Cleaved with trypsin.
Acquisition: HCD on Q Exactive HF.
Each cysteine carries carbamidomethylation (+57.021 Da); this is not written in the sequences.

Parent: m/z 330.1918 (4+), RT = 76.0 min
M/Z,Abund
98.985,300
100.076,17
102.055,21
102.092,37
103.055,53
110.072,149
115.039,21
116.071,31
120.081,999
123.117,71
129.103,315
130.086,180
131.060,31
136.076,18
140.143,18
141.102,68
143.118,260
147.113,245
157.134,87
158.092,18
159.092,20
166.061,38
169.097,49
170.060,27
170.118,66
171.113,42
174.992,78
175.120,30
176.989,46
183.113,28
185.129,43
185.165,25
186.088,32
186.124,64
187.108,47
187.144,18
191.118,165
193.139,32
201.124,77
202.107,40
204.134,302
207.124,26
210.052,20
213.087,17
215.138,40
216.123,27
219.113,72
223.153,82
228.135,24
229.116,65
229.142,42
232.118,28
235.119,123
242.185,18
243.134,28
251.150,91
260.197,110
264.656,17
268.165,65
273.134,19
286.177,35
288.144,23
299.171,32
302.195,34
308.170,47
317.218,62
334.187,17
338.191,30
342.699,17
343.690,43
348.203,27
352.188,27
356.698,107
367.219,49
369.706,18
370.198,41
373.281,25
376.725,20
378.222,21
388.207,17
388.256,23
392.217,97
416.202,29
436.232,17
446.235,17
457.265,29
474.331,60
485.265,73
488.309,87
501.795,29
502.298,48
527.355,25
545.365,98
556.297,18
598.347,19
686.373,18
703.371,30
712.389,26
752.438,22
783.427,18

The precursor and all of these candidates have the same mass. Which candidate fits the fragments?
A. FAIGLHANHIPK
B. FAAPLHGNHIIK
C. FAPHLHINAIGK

FAPHLHINAIGK, listed as C. Matched b and y ions: 4 for A, 6 for B and 12 for C.

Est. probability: 99%
Identified fragments:
- 147.113: y1
- 204.134: y2
- 317.218: y3
- 388.256: y4
- 502.298: y5
- 752.438: y7
- 376.725: y7++
- 501.795: y9++
- 367.219: y10+++
- 219.113: b2
- 703.371: b6
- 352.188: b6++
- 129.103: y1-H2O
- 130.086: y1-NH3
- 186.124: y2-H2O
- 187.108: y2-NH3
- 191.118: a2
- 299.171: internal INA
- 348.203: internal PHL
- 388.207: internal HLH
- 436.232: internal HINA
- 485.265: internal PHLH
- 598.347: internal PHLHI
- 712.389: internal PHLHIN
- 110.072: Imm-H
- 120.081: Imm-F